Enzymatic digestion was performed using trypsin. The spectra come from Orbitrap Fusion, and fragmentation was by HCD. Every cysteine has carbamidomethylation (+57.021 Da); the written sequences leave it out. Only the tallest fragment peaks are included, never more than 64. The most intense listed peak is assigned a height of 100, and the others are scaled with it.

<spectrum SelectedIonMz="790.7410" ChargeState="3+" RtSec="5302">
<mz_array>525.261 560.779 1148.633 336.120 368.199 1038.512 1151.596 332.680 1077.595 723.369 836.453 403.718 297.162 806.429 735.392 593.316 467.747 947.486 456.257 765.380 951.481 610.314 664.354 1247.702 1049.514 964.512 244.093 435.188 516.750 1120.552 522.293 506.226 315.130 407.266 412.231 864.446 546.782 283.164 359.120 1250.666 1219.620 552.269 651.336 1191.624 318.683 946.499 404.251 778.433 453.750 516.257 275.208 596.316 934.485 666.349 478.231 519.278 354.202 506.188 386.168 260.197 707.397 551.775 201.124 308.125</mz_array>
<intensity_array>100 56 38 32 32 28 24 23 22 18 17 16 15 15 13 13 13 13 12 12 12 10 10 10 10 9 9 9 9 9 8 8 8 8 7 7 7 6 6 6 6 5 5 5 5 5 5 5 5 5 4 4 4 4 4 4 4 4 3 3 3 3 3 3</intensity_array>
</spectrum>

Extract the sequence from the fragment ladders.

Precursor: m/z 790.7410; charge: 3+; neutral mass: 2369.201 Da.

y ions read from the C-terminal end; the starting point is water plus a proton (19.018):
y2 260.197: +241.179 = a gap (could be K + L/I, in either order)
y3 407.266: +147.069 = F
y4 522.293: +115.027 = D
y5 651.336: +129.043 = E
y6 765.380: +114.044 = N
y7 864.446: +99.066 = V
y8 951.481: +87.035 = S
y9 1038.512: +87.031 = S
y10 1151.596: +113.084 = L/I
y11 1250.666: +99.070 = V
Interval from the last y ion to the full peptide (MH+): 1119.54 = a gap that this step does not resolve

b ions read from the N-terminal end; the starting point is a proton (1.007):
b(n) 456.257: +455.250 = a gap that this step does not resolve
b(n) 593.316: +137.059 = H
b(n) 664.354: +71.038 = A
b(n) 735.392: +71.038 = A
b(n) 806.429: +71.037 = A
b(n) 934.485: +128.056 = Q
b(n) 1049.514: +115.029 = D
b(n) 1120.552: +71.038 = A
b(n) 1219.620: +99.068 = V

Together the steps give (455.250 Da)HAAAQDAVLSSVNEDF(241.179 Da), with each open stretch written as its mass. L is written for L/I.

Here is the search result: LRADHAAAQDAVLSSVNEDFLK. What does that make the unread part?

455.250: LRAD, 455.249 by calculation
241.179: LK, 241.179 by calculation
Whole peptide: calculated 2369.198 Da, measured 2369.201.

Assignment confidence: 99%
Ion assignments: b10²⁺ at 525.261, b11²⁺ at 560.779, b7²⁺ at 368.199, y9 at 1038.512, y10 at 1151.596, b6²⁺ at 332.680, b8²⁺ at 403.718, b5²⁺ at 297.162, b8 at 806.429, b7 at 735.392, b5 at 593.316, b9²⁺ at 467.747, b4 at 456.257, y6 at 765.380, y8 at 951.481, b12²⁺ at 610.314, b6 at 664.354, b10 at 1049.514, internal-QD at 244.093, b10-NH3²⁺ at 516.750, b11 at 1120.552, y4 at 522.293, internal-AQD at 315.130, y3 at 407.266, y7 at 864.446, internal-NED at 359.120, y11 at 1250.666, b12 at 1219.620, b11-NH3²⁺ at 552.269, y5 at 651.336, a12 at 1191.624, a8 at 778.433, b10-H2O²⁺ at 516.257, b9 at 934.485, internal-NEDF at 506.188, internal-AAQD at 386.168, y2 at 260.197, a7 at 707.397, b11-H2O²⁺ at 551.775, internal-LS at 201.124